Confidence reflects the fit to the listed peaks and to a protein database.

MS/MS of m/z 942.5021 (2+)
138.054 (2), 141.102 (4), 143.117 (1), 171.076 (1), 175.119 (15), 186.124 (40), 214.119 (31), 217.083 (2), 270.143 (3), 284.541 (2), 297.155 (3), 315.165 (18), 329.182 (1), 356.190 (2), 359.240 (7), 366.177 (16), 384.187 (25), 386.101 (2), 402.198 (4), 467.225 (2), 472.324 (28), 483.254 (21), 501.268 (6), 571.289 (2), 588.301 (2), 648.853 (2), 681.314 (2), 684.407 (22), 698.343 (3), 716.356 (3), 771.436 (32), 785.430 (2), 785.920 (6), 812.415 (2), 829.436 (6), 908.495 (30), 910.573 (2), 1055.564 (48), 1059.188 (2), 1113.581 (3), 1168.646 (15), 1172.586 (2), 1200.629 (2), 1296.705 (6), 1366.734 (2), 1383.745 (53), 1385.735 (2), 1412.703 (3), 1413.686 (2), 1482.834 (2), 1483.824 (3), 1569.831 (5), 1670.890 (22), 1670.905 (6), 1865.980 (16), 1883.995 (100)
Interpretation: [Carbamidomethyl]-GVTSVSQIFHSPDLAIR
Reliability: 70%
Measured neutral mass: 1882.990 Da
Fragment matches: y1 at 175.12, y3 at 359.24, y4 at 472.32, y6 at 684.41, y7 at 771.44, y8 at 908.50, y9 at 1055.56, y10 at 1168.65, y11 at 1296.71, y11++ at 648.85, y12 at 1383.75, y14 at 1569.83, y14++ at 785.43, y15 at 1670.89, b2 at 214.12, b3 at 315.17, b4 at 402.20, b5 at 501.27, b6 at 588.30, b7 at 716.36, b8 at 829.44, b10 at 1113.58, b3-H2O at 297.16, b4-H2O at 384.19, b5-H2O at 483.25, b7-H2O at 698.34, b8-NH3 at 812.42, a2 at 186.12, precursor at 1884.00, internal SQI at 329.18

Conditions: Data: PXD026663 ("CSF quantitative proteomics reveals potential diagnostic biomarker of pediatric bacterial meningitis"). Organism of origin: Homo sapiens. Conditions of this sample: material: cerebrospinal fluid. Proteolysis was carried out with trypsin. Instrument = Q Exactive. Note that fragments of known charge are reported as if singly charged.